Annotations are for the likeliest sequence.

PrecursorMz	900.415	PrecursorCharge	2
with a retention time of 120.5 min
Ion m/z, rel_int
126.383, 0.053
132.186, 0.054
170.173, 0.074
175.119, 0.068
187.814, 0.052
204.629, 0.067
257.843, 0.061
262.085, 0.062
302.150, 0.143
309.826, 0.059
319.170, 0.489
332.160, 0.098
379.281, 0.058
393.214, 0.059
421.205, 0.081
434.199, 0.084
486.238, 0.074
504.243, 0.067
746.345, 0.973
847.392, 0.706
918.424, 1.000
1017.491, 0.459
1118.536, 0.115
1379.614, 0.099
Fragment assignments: y1 (175.119) | y3 (319.170) | y4 (434.199) | y7 (746.345) | y8 (847.392) | y9 (918.424) | y10 (1017.491) | y11 (1118.536) | y13 (1379.614) | b4 (421.205) | b3-H2O (302.150) | b5-H2O (504.243) | a4 (393.214) | int(TC(cam)) (262.085)
Call: ATFTTC(cam)TVATPTNDGSR
How sure: 99%
Formula: C73H118N22O29S; Theoretical neutral mass: 1798.8156 Da; Matched intensity: 87%; Bonds covered: 9 of 16; From protein: Tectonic domain-containing protein (TRIADDRAFT_53074, B3RN83); Neutral mass: 1798.815 Da

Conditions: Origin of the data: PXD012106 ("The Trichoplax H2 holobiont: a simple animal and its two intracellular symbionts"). Sampled organism(s): Trichoplax sp. H2. Conditions of this sample: material: whole animals. Digested with trypsin. Instrument: Q Exactive, HCD.